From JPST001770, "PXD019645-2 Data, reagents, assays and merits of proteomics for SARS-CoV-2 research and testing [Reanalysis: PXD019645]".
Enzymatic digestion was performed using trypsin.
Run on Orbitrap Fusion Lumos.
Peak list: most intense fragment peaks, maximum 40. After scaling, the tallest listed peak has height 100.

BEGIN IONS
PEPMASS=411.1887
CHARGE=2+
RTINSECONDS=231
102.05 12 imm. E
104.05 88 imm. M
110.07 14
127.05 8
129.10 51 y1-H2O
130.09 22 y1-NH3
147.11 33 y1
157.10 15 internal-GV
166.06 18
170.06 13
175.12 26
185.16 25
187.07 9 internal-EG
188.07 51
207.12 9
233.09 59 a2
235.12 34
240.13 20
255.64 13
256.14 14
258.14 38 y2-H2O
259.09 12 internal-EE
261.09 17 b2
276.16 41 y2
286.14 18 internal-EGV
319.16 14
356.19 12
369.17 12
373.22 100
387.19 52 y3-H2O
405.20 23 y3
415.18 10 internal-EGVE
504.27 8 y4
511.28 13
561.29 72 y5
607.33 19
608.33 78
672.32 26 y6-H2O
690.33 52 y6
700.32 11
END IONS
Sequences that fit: {"MEGVEEK": "99%"}
Elemental formula: C33H56N8O14S; Precursor error: -1.0 ppm; Share of listed intensity explained: 57%; Backbone bonds with an ion: 6 of 6; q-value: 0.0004; Stretches of unproven order: none